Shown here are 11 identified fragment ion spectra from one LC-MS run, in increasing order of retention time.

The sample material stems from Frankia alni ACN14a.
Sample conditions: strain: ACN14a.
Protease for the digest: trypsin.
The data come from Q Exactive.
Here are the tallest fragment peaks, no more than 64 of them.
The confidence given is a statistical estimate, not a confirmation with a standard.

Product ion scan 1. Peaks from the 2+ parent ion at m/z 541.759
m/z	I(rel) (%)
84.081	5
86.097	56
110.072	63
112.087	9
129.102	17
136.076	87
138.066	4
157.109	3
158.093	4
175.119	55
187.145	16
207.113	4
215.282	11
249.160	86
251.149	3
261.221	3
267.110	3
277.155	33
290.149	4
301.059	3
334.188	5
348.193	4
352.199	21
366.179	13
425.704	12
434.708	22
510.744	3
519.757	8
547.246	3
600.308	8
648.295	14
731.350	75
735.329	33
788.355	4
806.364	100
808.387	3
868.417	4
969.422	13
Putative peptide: LYASTQEDR (secure)
Modified residues: none
Chemical formula: C45H71N13O18
Share of listed intensity explained: 62%
From protein: MarR-family transcriptional regulator (FRAAL1131, Q0RRM2)
Peak annotations: 806.364 y7 | 136.076 immonium Y | 249.160 a2 | 86.097 immonium L/I | 175.119 y1 | 277.155 b2 | 735.329 y6 | 648.295 y5 | 969.422 y8 | 112.087 immonium R-NH3 | 290.149 y2 | 348.193 b3 | 788.355 y7-H2O | 158.093 y1-NH3 | 547.246 y4 | 157.109 y1-H2O

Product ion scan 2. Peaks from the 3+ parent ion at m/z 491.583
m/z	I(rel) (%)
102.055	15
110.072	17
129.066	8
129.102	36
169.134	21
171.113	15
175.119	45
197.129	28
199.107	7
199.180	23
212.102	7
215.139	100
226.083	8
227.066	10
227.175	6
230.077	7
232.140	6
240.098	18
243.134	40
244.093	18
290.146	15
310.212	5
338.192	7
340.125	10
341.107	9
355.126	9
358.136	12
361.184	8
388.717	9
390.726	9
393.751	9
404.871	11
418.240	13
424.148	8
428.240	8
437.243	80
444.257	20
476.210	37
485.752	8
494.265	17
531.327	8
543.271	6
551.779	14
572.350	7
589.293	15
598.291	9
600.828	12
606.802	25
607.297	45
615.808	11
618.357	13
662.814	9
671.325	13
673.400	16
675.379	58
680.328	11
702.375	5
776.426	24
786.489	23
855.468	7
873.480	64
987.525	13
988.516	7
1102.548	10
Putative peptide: LEQDNPTGSIKDR (secure)
Modified residues: none
Chemical formula: C60H101N19O24
Share of listed intensity explained: 64%
From protein: O-phosphoserine sulfhydrylase (cysM, Q0RQL8)
Peak annotations: 215.139 a2 | 437.243 y8²⁺ | 873.480 y8 | 675.379 y6 | 607.297 y11-NH3²⁺ | 175.119 y1 | 243.134 b2 | 606.802 y11-H2O²⁺ | 776.426 y7 | 244.093 internal QD | 494.265 y9²⁺ | 290.146 y2 | 102.055 immonium E | 171.113 internal PT-CO | 551.779 y10²⁺ | 671.325 y12-H2O²⁺ | 418.240 y3 | 987.525 y9 | 618.357 y5 | 358.136 internal QDN | 680.328 y12²⁺ | 615.808 y11²⁺ | 1102.548 y10 | 388.717 y7²⁺ | 485.752 y9-NH3²⁺ | 531.327 y4 | 428.240 y8-H2O²⁺ | 230.077 internal DN | 199.107 internal PT | 338.192 y6²⁺ | 212.102 internal NP | 855.468 y8-H2O | 543.271 y10-NH3²⁺

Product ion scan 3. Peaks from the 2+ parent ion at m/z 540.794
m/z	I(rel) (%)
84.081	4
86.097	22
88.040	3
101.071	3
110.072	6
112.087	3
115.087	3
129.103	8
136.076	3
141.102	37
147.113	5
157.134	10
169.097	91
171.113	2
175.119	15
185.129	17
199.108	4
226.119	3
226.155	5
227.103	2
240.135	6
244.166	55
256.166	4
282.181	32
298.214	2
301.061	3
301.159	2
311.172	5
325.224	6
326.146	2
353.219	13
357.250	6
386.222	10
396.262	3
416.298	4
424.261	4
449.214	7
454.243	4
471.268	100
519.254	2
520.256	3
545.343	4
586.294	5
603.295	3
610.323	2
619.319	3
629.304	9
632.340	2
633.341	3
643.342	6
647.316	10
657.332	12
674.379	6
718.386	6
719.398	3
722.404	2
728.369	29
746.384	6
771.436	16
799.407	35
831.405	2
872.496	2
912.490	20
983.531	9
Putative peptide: PALAAADPQAR (probable)
Modified residues: none
Chemical formula: C46H77N15O15
Share of listed intensity explained: 66%
Peak annotations: 471.268 y4 | 169.097 b2 | 141.102 a2 | 799.407 y8 | 282.181 b3 | 728.369 y7 | 86.097 immonium L/I | 912.490 y9 | 185.129 internal AL | 175.119 y1 | 353.219 b4 | 657.332 y6 | 157.134 internal AL-CO | 983.531 y10 | 325.224 a4 | 586.294 y5 | 454.243 y4-NH3 | 256.166 internal ALA | 88.040 immonium D | 101.071 immonium Q | 112.087 immonium R-NH3 | 226.119 internal PQ | 610.323 b7
Probable second peptide in the scan: RYEPTVTPEEIRK, charge 3, m/z 539.96; its peaks: 147.113 y1 | 416.298 y3 | 449.214 b3 | 545.343 y4 | 647.316 b5 | 674.379 y5 | 746.384 b6 | 771.436 y6

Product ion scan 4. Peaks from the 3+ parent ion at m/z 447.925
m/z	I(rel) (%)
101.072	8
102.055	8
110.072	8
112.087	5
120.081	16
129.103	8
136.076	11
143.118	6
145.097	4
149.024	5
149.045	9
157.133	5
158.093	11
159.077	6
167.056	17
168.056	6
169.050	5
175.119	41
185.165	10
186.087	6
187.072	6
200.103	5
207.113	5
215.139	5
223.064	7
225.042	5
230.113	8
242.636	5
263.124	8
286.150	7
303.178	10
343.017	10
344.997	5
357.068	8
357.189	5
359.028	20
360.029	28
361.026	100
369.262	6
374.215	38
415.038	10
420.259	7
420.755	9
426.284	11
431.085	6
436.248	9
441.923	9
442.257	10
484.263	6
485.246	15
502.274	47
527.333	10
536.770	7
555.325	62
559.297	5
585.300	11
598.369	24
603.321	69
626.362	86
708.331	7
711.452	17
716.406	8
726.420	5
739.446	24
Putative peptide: RLVGEALTQAQR (secure)
Modified residues: none
Chemical formula: C56H100N20O18
Share of listed intensity explained: 60%
From protein: Ferritin-like domain-containing protein (FRAAL6057, Q0RCZ3)
Peak annotations: 626.362 b6 | 603.321 y5 | 555.325 b5 | 502.274 y4 | 175.119 y1 | 374.215 y3 | 598.369 a6 | 739.446 b7 | 711.452 a7 | 485.246 y4-NH3 | 158.093 y1-NH3 | 426.284 b4 | 527.333 a5 | 442.257 p-H2O³⁺ M+1 | 303.178 y2 | 441.923 p-H2O³⁺ | 420.755 b8²⁺ | 230.113 internal TQ | 716.406 y6 | 101.072 immonium Q | 102.055 immonium E | 286.150 y2-NH3 | 369.262 b3 | 484.263 y4-H2O | 159.077 internal GE-CO | 187.072 internal GE | 112.087 immonium R-NH3 | 357.189 y3-NH3 | 200.103 internal QA | 215.139 internal LT

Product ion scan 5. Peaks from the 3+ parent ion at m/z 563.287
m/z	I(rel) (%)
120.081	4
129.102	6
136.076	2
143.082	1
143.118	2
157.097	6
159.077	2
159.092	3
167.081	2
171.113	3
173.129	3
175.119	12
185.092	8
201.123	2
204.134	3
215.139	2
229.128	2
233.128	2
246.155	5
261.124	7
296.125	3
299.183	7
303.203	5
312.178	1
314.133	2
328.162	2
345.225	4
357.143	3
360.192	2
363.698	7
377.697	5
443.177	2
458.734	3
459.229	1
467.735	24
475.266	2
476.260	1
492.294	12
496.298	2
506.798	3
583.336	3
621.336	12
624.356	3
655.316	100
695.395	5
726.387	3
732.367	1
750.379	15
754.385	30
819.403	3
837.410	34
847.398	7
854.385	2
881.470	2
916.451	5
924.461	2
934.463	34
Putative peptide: AARPGSDVPSEEFVAR (secure)
Modified residues: none
Chemical formula: C72H114N22O25
Share of listed intensity explained: 82%
From protein: Iron sulphur protein (Putative secreted protein) (FRAAL4136, Q0RI93)
Peak annotations: 655.316 b7 | 837.410 y7 | 934.463 y8 | 754.385 b8 | 467.735 y8²⁺ | 750.379 y6 | 175.119 y1 | 621.336 y5 | 492.294 y4 | 185.092 internal PS | 299.183 b3 | 157.097 internal PS-CO | 246.155 y2 | 916.451 y8-H2O | 377.697 b8²⁺ | 345.225 y3 | 120.081 immonium F | 819.403 y7-H2O | 726.387 a8 | 357.143 internal PGSD | 296.125 internal PSE-H2O | 458.734 y8-H2O²⁺ | 171.113 internal VA | 167.081 internal PS-H2O | 443.177 internal PSEE | 328.162 b7²⁺ | 314.133 internal PSE | 143.118 internal VA-CO | 475.266 y4-NH3 | 229.128 y2-NH3 | 143.082 b2 | 732.367 y6-H2O

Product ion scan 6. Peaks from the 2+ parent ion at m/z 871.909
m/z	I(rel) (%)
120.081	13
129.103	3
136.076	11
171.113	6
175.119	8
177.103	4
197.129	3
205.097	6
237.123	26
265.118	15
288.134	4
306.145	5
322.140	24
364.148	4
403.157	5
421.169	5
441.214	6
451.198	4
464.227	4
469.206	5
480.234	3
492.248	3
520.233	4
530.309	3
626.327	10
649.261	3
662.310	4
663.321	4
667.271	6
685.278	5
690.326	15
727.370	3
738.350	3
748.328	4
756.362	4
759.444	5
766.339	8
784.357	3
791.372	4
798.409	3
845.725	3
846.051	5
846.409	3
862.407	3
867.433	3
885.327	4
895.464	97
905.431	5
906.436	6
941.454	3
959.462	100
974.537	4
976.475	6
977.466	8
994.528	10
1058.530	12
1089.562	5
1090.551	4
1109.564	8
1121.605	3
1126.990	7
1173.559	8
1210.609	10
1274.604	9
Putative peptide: TYGFTDVPATPEAM[Oxidation]AR (secure)
Modified residues: oxidation on M14
Chemical formula: C76H115N19O26S
Share of listed intensity explained: 80%
From protein: Acetyltransferase (FRAAL4370, Q0RHL4)
Peak annotations: 959.462 y9 | 895.464 y9-CH4SO | 237.123 a2 | 322.140 b3 | 265.118 b2 | 690.326 y6 | 120.081 immonium F | 1058.530 y10 | 136.076 immonium Y | 994.528 y10-CH4SO | 1210.609 y12-CH4SO | 626.327 y6-CH4SO | 1274.604 y12 | 1109.564 y11-CH4SO | 766.339 b7-H2O | 175.119 y1 | 1173.559 y11 | 667.271 b6-H2O | 441.214 a4 | 205.097 internal GF | 685.278 b6 | 421.169 internal GFTD | 306.145 internal GFT | 469.206 b4 | 791.372 y7 | 464.227 y4 | 177.103 internal GF-CO | 451.198 b4-H2O | 288.134 internal GFT-H2O | 364.148 internal FTD | 862.407 y8 | 941.454 y9-H2O | 798.409 y8-CH4SO | 197.129 internal VP | 480.234 y9²⁺ | 727.370 y7-CH4SO | 784.357 b7

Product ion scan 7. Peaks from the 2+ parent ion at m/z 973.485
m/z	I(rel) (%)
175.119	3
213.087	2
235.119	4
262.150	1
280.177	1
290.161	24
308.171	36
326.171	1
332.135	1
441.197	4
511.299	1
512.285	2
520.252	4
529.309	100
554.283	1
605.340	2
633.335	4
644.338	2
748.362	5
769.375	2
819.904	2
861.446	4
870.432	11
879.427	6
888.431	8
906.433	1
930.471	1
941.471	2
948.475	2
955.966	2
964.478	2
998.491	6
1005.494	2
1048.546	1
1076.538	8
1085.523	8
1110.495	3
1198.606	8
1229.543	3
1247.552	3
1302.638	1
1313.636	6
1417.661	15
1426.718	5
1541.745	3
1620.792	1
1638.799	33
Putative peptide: GIHPDIDLSGAPEDPGISR (secure)
Modified residues: none
Chemical formula: C83H132N24O30
Share of listed intensity explained: 96%
From protein: FHA domain-containing protein (FRAAL6520, Q0RBP1)
Peak annotations: 529.309 y5 | 308.171 b3 | 1638.799 y16 | 290.161 b3-H2O | 1417.661 b14 | 870.432 y8 | 1198.606 y12 | 1076.538 b11 | 1085.523 y11 | 888.431 y17²⁺ | 998.491 y10 | 879.427 y17-H2O²⁺ | 1313.636 y13 | 1426.718 y14 | 748.362 b7 | 520.252 b5 | 861.446 b8 | 441.197 internal PDID | 235.119 internal HP | 633.335 b6 | 1541.745 y15 | 175.119 y1 | 948.475 b9 | 644.338 y6 | 941.471 y9 | 819.904 y16²⁺ | 512.285 y5-NH3 | 213.087 internal PD | 605.340 a6 | 964.478 p-H2O²⁺ | 1005.494 b10 | 511.299 y5-H2O | 1048.546 a11 | 280.177 a3 | 930.471 b9-H2O | 262.150 y2 | 554.283 internal PDIDL | 1620.792 y16-H2O | 326.171 internal PDI | 1302.638 b13

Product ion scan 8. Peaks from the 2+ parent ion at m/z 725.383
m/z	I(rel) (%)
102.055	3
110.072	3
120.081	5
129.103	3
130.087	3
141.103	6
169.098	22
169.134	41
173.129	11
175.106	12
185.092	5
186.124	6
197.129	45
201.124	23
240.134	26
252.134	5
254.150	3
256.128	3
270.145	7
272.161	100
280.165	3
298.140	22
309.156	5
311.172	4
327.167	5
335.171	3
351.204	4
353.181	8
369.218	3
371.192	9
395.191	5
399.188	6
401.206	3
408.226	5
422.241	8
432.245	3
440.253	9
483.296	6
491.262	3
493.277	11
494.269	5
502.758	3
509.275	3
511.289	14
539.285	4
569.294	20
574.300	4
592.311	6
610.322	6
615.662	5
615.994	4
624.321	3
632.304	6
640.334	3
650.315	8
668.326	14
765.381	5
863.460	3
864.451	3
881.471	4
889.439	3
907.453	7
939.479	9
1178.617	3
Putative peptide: SLAPAAPATTPAEPVG (secure)
Modified residues: none
Chemical formula: C64H104N16O22
Share of listed intensity explained: 57%
From protein: 4Fe-4S ferredoxin-type domain-containing protein (FRAAL6636, Q0RBC7)
Peak annotations: 272.161 b3 | 240.134 internal APA | 201.124 b2 | 298.140 internal PAE | 569.294 y6 | 511.289 b6 | 175.106 y2 | 173.129 a2 | 493.277 b6-H2O | 371.192 internal PATT | 939.479 y10 | 440.253 b5 | 422.241 b5-H2O | 270.145 internal PAT | 399.188 internal TPAE | 483.296 a6 | 252.134 internal PAT-H2O | 395.191 internal PAEP | 408.226 internal PAAPA | 311.172 internal APAA | 351.204 b4-H2O | 881.471 b10 | 539.285 internal PATTPA | 509.275 internal PAAPAT | 401.206 y4 | 254.150 b3-H2O | 102.055 immonium E | 863.460 b10-H2O | 369.218 b4 | 1178.617 b13

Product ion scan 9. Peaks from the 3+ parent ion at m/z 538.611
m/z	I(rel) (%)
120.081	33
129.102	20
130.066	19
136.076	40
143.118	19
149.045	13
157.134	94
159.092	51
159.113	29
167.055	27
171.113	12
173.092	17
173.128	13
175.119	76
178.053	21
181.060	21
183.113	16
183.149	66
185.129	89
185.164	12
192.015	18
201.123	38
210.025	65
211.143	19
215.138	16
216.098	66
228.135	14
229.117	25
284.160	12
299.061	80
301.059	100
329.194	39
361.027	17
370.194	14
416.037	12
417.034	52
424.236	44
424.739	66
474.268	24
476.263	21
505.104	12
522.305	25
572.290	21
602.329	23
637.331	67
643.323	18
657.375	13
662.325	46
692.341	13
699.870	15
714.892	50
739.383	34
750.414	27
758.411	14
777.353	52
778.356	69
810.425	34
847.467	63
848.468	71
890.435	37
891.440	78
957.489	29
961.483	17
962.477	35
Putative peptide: SQLAAWFAHQAVER (secure)
Modified residues: none
Chemical formula: C73H108N22O20
Share of listed intensity explained: 19%
From protein: ATP/GTP binding protein (Partial match) (FRAAL0472, Q0RTF2)
Peak annotations: 175.119 y1 | 216.098 b2 | 159.092 immonium W | 739.383 y6 | 810.425 y7 | 120.081 immonium F | 957.489 y8 | 474.268 y4 | 602.329 y5 | 572.290 y9²⁺ | 643.323 y11²⁺ | 699.870 y12²⁺ | 370.194 y6²⁺
Probable second peptide in the scan: LALDGEFGPR, charge 2, m/z 537.78; its peaks: 185.129 b2 | 329.194 y3 | 476.263 y4 | 662.325 y6 | 777.353 y7 | 890.435 y8

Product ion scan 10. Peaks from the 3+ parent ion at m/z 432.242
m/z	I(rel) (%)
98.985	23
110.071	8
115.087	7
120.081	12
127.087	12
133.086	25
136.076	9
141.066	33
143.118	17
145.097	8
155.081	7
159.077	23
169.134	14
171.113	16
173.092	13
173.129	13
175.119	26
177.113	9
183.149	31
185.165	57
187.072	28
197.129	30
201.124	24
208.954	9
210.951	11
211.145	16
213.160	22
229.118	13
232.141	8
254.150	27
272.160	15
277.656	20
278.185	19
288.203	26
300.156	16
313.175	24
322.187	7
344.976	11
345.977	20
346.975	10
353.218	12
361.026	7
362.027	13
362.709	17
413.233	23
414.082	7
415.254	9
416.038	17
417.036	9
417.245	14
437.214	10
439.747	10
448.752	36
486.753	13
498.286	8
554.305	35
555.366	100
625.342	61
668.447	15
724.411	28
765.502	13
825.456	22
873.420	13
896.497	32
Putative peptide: ADLVATVAHELR (secure)
Modified residues: none
Chemical formula: C56H95N17O18
Share of listed intensity explained: 38%
From protein: histidine kinase (FRAAL5212, Q0RFA2)
Peak annotations: 625.342 y5 | 448.752 y8²⁺ | 554.305 y4 | 896.497 y8 | 187.072 b2 | 724.411 y6 | 175.119 y1 | 288.203 y2 | 313.175 y5²⁺ | 159.077 a2 | 413.233 y7²⁺ | 825.456 y7 | 277.656 y4²⁺ | 362.709 y6²⁺ | 300.156 b3 | 272.160 a3 | 417.245 y3 | 437.214 internal VAHE | 498.286 y9²⁺ | 110.071 immonium H

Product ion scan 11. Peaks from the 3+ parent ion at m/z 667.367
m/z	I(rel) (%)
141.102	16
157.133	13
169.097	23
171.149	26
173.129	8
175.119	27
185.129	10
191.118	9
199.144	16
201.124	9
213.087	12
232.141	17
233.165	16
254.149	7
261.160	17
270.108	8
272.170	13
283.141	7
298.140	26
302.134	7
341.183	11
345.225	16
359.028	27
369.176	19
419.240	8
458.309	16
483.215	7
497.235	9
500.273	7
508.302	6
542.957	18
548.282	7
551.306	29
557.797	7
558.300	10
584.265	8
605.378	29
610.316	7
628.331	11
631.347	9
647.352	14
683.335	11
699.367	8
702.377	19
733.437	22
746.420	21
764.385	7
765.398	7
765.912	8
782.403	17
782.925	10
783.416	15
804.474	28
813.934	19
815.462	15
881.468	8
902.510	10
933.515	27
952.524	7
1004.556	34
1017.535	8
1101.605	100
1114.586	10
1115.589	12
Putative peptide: VVTEAGAATVPAEAQFIIGR (secure)
Modified residues: none
Chemical formula: C89H146N24O28
Share of listed intensity explained: 61%
From protein: ABC transporter ATP-binding protein (FRAAL1581, Q0RQD9)
Peak annotations: 1101.605 y10 | 1004.556 y9 | 551.306 y10²⁺ | 605.378 y5 | 804.474 y7 | 175.119 y1 | 933.515 y8 | 171.149 a2 | 298.140 internal PAE | 169.097 internal PA | 733.437 y6 | 369.176 internal PAEA | 782.403 b9-H2O | 261.160 internal FI | 232.141 y2 | 141.102 internal PA-CO | 345.225 y3 | 233.165 internal FI-CO | 458.309 y4 | 199.144 b2 | 628.331 b7 | 497.235 internal PAEAQ | 201.124 internal VT | 699.367 b8 | 881.468 b10-H2O | 173.129 internal VT-CO | 610.316 b7-H2O | 302.134 internal TEA | 500.273 b5